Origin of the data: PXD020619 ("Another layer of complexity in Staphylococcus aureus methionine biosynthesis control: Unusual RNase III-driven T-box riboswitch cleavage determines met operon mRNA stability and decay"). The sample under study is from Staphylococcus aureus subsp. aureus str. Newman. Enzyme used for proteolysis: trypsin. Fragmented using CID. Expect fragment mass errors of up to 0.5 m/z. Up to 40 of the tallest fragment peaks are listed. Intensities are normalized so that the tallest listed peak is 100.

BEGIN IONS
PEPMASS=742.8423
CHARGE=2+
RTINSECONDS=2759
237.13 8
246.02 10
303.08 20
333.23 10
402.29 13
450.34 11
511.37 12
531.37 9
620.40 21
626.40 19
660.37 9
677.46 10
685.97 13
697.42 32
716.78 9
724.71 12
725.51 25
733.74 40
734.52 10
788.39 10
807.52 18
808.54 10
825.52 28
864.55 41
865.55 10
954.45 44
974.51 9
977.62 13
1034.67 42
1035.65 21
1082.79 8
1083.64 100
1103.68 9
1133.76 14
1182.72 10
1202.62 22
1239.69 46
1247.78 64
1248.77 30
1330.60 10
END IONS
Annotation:
- y4, 511.37
- y5 +D, 626.40
- y6 +A, 697.42
- y7 +Q, 825.52
- y8 +E, 954.45
- y9 +E, 1083.64
- y10 +V, 1182.72
- y11 +G, 1239.69
- y11++, 620.40
- y12++ +M, 685.97
- b2 +NM, 246.02
- b3 +G, 303.08
- b4 +V, 402.29
- b5 +E, 531.37
- b6 +E, 660.37
- b7 +Q, 788.39
- b9 +AD, 974.51
- b11 +EV, 1202.62
- b12 +Q, 1330.60
- y7-H2O, 807.52
- p-H2O++, 733.74
- y7-H2O 13C, 808.54
Likeliest peptide: NMGVEEQADEVQK(+8.01) - confident
Molecular formula: C53[13C]6H97N15[15N]2O25S
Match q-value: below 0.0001
Protein match: Inosine-5'-monophosphate dehydrogenase (guaB, P65169)
Species: Staphylococcus aureus
Neutral mass: 1483.670 Da